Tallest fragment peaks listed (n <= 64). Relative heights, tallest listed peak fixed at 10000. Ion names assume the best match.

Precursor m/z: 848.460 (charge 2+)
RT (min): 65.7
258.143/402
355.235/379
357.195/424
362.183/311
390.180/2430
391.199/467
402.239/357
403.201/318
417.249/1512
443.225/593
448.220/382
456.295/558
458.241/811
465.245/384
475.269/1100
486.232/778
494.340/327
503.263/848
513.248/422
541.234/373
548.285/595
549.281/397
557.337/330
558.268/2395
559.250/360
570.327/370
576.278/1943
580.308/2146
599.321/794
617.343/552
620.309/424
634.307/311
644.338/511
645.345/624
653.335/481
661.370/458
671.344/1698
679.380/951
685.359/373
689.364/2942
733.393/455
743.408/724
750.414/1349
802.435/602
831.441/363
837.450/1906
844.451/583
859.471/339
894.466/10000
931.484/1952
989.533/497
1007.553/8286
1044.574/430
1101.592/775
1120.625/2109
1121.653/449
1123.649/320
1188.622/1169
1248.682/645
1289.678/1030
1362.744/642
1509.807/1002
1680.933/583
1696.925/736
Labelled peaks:
| m/z | ion |
|---|---|
| 417.25 | y4 |
| 580.31 | y5 |
| 679.38 | y6 |
| 750.41 | y7 |
| 837.45 | y8 |
| 894.47 | y9 |
| 1007.55 | y10 |
| 1120.63 | y11 |
| 1248.68 | y12 |
| 1362.74 | y14 |
| 1509.81 | y15 |
| 391.20 | b4 |
| 448.22 | b5 |
| 576.28 | b6 |
| 689.36 | b7 |
| 802.44 | b8 |
| 859.47 | b9 |
| 258.14 | y2-NH3 |
| 733.39 | y7-NH3 |
| 989.53 | y10-H2O |
| 558.27 | b6-H2O |
| 559.25 | b6-NH3 |
| 671.34 | b7-H2O |
| 548.29 | a6 |
| 661.37 | a7 |
| 355.24 | internal QII |
| 390.18 | internal FGGQ |
Leading candidate: SVFGGQIIGSAVYAAQK - 0.99
Mods: none
Formula: C77H122N20O23
Calculated mass: 1694.8992 Da
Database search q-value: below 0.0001
Observed mass: 1694.905 Da
Order taken from the database: S1-V2, A14-K17

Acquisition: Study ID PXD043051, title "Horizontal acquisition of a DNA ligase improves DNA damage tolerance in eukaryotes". This sample is of Adineta vaga origin. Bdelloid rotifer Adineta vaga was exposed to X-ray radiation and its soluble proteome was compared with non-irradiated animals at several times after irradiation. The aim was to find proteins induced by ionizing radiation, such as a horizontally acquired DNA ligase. The sample: material: whole animal soluble protein extract. Enzyme: trypsin. The mass spectrometer was timsTOF Pro.